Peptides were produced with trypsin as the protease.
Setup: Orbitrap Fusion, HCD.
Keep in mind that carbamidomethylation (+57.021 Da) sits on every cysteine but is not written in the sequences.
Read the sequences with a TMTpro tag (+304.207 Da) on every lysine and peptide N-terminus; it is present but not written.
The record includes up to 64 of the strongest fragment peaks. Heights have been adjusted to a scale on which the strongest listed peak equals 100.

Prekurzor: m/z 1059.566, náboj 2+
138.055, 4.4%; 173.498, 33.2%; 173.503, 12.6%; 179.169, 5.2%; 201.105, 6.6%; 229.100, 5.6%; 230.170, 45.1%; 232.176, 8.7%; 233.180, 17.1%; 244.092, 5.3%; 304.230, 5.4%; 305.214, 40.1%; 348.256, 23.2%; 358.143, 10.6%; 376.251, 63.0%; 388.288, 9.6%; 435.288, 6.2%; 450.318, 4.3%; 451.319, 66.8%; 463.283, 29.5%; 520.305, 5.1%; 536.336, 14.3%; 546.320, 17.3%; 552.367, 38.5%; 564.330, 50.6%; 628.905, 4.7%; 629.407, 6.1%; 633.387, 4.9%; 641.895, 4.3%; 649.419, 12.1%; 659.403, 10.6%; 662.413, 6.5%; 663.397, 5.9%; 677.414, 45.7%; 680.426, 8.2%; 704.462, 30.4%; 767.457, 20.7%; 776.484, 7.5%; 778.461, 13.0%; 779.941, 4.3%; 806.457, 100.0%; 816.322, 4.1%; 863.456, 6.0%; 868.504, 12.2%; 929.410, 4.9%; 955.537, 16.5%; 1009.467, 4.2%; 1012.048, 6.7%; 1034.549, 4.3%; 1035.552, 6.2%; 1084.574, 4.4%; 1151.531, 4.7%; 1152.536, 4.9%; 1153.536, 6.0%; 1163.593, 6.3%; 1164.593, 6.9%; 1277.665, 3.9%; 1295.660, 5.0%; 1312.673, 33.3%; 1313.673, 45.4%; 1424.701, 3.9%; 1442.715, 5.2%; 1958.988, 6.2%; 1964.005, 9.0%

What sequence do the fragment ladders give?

For the precursor at m/z 1059.566 in charge state 2+, the neutral mass is 2117.117 Da.

y ladder (C-terminus first), start = water + proton (19.018):
y1 451.319: +432.301 = K(+304.21)
y2 552.367: +101.048 = T
y3 680.426: +128.059 = Q
y4 767.457: +87.031 = S
y5 868.504: +101.047 = T
y6 955.537: +87.033 = S
y7 1084.574: +129.037 = E
y9 1312.673: +228.099 = a gap consistent with D + L/I, or E + V, or M + P, or N + N
From the final y ion to the whole peptide (MH+): 805.45 = residues not identified by this step

For the b series, read from the N-terminus and start from a proton (1.007):
b1 376.251: +375.244 = A with the terminal +304.21
b2 463.283: +87.032 = S
b3 564.330: +101.047 = T
b4 677.414: +113.084 = L/I
b5 806.457: +129.043 = E
b7 1034.549: +228.092 = a gap consistent with D + L/I, or E + V, or M + P, or N + N
b8 1163.593: +129.044 = E

That gives ASTLE[228.092 Da]ESTSQTK; these steps do not settle the rest. L is written for L/I.

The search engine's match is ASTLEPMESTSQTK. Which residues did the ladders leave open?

- PM: calculated 228.093, observed 228.092
Calculated mass 2117.117 Da; observed 2117.117 Da.

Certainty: secure, 99%
Peak assignments: internal PM-CO at 201.105; internal PM at 229.100; cleaved tag at 305.214; a1 at 348.256; internal EPM at 358.143; b1 at 376.251; a2 at 435.288; y1 at 451.319; b2 at 463.283; a3 at 536.336; b3-H2O at 546.320; y2 at 552.367; b3 at 564.330; a4 at 649.419; b4-H2O at 659.403; y3-H2O at 662.413; y3-NH3 at 663.397; b4 at 677.414; y3 at 680.426; y4 at 767.457; a5 at 778.461; b5 at 806.457; y5 at 868.504; y6 at 955.537; b7 at 1034.549; y7 at 1084.574; b8 at 1163.593; b8+i at 1164.593; y9 at 1312.673; y9+i at 1313.673; y10-NH3 at 1424.701